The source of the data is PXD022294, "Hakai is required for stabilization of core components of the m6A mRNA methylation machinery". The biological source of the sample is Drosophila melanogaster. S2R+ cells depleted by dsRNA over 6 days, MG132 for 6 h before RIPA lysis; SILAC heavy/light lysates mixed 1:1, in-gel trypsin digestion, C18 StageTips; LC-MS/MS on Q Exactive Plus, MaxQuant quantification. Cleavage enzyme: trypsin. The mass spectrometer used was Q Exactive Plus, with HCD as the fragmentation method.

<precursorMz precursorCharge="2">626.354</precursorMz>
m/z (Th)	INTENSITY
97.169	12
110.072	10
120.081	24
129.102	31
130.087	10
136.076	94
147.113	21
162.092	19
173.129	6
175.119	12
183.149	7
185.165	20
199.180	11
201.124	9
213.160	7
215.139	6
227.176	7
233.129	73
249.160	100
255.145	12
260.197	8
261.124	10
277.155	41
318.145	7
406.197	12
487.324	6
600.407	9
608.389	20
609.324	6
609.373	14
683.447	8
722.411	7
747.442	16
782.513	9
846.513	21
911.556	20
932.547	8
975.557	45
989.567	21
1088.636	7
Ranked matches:
  YLEVM(ox)LNIIK [high]
Mods: oxidation on M5; Formula: C58H98N12O16S; Monoisotopic mass: 1250.6944 Da; Backbone bonds with an ion: 8 of 9; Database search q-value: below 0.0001
Explained peaks:
ion	m/z
y1-H2O	129.102
y1-NH3	130.087
Y immonium	136.076
y1	147.113
int(II-CO)	199.180
int(II)	227.176
a2	249.160
y2	260.197
b2	277.155
b3	406.197
y4	487.324
y5	600.407
y6-CH4SO	683.447
y6	747.442
y7-CH4SO	782.513
y7	846.513
y8-CH4SO	911.556
y8	975.557
y9	1088.636